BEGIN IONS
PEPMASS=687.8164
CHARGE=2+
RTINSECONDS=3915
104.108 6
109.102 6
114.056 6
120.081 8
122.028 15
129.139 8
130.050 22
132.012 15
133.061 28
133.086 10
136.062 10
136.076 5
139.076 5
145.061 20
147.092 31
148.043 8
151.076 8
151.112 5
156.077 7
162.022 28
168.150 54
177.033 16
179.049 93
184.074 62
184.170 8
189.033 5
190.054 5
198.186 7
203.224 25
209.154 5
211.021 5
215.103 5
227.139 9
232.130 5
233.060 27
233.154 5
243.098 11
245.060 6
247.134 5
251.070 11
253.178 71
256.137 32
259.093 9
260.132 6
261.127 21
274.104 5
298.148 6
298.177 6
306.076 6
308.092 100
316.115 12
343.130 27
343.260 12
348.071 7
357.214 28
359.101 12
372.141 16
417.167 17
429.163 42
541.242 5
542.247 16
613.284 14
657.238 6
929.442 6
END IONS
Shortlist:
1. (ac)-AEEGIAAGGVMDVN - good
Chemical formula: C56H91N15O23S | Calculated monoisotopic mass: 1373.6133 Da | Intensity explained: 13% | Species: Mus musculus | Residues whose order the peaks leave open: A7-D12
Assignments:
114.056: b1
133.061: y1
215.103: a2
232.130: y2
243.098: b2
372.141: b3
429.163: b4
542.247: b5
613.284: b6
929.442: y10-NH3

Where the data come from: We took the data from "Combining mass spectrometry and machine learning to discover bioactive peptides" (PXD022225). Origin (species): Mus musculus. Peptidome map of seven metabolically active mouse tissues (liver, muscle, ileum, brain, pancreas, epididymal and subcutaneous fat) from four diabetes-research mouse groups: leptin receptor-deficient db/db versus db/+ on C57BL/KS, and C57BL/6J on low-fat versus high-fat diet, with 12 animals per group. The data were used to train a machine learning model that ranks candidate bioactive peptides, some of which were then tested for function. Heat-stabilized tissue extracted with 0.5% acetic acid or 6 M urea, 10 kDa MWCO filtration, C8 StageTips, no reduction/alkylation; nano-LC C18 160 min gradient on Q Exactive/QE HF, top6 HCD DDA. The sample: material: liver; strain: C57BL/KS; genotype: Lepr db/+; health: lean control; time: age 15 weeks. Digestion enzyme: none used. The spectra were recorded with HCD fragmentation.